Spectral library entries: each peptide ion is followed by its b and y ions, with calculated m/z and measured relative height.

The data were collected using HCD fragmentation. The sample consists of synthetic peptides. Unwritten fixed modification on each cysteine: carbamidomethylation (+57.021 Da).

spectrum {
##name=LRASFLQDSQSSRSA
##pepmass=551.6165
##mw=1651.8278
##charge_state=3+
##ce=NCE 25
peak_mz|height|assignment
177.09|6.00|y2
270.19|4.00|b2
288.17|1.00|b5++
318.16|10.00|y6++
333.19|7.00|y3
344.71|23.00|b6++
361.68|10.00|y7++
408.74|20.00|b7++
419.19|4.00|y8++
420.22|25.00|y4
428.26|8.00|b4
466.25|27.00|b8++
483.22|9.00|y9++
507.25|100.00|y5
509.77|26.00|b9++
539.76|2.00|y10++
573.80|6.00|b10++
575.33|64.99|b5
617.31|10.00|b11++
635.31|45.00|y6
688.41|68.99|b6
722.34|31.01|y7
738.88|9.00|b13++
782.40|4.00|b14++
816.47|25.00|b7
837.37|54.00|y8
931.50|20.00|b8
965.43|9.00|y9
1018.53|6.00|b9
}

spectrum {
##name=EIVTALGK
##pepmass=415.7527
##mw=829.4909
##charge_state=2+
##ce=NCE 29
peak_mz|height|assignment
147.11|7.00|y1
204.13|42.99|y2
243.13|20.00|b2
245.16|1.00|y5++
294.69|9.00|y6++
317.22|35.01|y3
388.26|40.99|y4
489.30|100.00|y5
588.37|85.01|y6
701.46|2.00|y7
}

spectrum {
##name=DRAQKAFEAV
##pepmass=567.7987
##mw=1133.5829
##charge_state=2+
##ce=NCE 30
peak_mz|height|assignment
118.09|24.00|y1
189.12|37.01|y2
272.14|11.00|b2
318.17|9.00|y3
335.69|13.00|b6++
343.17|9.00|b3
409.22|24.00|b7++
465.23|22.00|y4
471.23|60.01|b4
473.74|62.01|b8++
509.26|100.00|b9++
510.29|50.98|y9++
536.27|4.00|y5
599.33|39.99|b5
664.37|4.00|y6
670.36|52.00|b6
817.43|46.00|b7
863.46|5.00|y8
946.47|30.00|b8
1017.51|4.00|b9
}

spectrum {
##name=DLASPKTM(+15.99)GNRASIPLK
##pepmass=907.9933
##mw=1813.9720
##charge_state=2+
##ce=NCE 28
peak_mz|height|assignment
147.11|14.00|y1
229.12|13.00|b2
260.20|4.00|y2
300.16|18.99|b3
357.25|100.00|y3
387.19|8.00|b4
673.33|5.00|b13++
714.90|41.99|y13++
729.87|16.00|b14++
758.42|17.00|y14++
778.40|10.00|b15++
793.94|11.00|y15++
834.94|20.00|b16++
850.48|35.01|y16++
955.57|6.00|y9
1458.74|11.00|b14
}

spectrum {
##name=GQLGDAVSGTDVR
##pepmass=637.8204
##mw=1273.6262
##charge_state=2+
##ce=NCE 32
peak_mz|height|assignment
175.12|8.00|y1
186.09|100.00|b2
274.19|62.99|y2
299.17|11.00|b3
356.19|3.00|b4
389.21|3.00|y3
471.22|3.00|b5
490.26|2.00|y4
542.26|3.00|b6
545.28|1.00|y11++
547.28|20.00|y5
634.32|85.01|y6
641.33|2.00|b7
733.38|39.99|y7
804.42|40.99|y8
919.45|21.00|y9
976.47|79.98|y10
1089.55|38.99|y11
}

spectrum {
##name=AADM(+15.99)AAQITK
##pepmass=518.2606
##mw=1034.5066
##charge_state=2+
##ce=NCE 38
peak_mz|height|assignment
143.08|91.99|b2
147.11|77.00|y1
248.16|100.00|y2
258.11|66.02|b3
361.24|43.99|y3
389.71|5.00|y7++
405.14|28.00|b4
447.22|5.00|y8++
476.18|7.00|b5
489.30|26.00|y4
547.22|5.00|b6
560.34|79.98|y5
631.38|96.00|y6
778.41|16.00|y7
893.44|16.00|y8
}

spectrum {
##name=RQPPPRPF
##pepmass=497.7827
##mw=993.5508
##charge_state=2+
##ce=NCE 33
peak_mz|height|assignment
240.14|22.00|b4++
263.14|39.99|y2
285.17|31.01|b2
355.70|18.01|y6++
366.72|40.99|b6++
613.35|22.00|y5
710.40|100.00|y6
838.46|15.00|y7
}

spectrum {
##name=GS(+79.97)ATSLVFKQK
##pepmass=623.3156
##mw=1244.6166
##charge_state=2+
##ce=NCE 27
peak_mz|height|assignment
147.11|27.00|y1
275.17|32.01|y2
403.27|33.01|y3
425.26|4.00|y7++
475.79|24.00|y8++
511.31|22.00|y9++
550.33|89.99|y4
649.40|100.00|y5
762.49|48.00|y6
849.52|87.99|y7
950.57|60.01|y8
}

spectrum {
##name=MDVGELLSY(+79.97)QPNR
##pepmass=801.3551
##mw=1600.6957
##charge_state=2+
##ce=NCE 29
peak_mz|height|assignment
175.12|12.00|y1
247.07|34.01|b2
289.16|2.00|y2
346.14|11.00|b3
386.21|26.00|y3
403.16|4.00|b4
514.27|18.01|y4
532.21|16.00|b5
600.28|6.00|y9++
645.29|15.00|b6
678.32|3.00|y11++
757.30|25.00|y5
844.33|100.00|y6
957.42|81.98|y7
1070.50|47.00|y8
1199.55|8.00|y9
1256.57|30.00|y10
}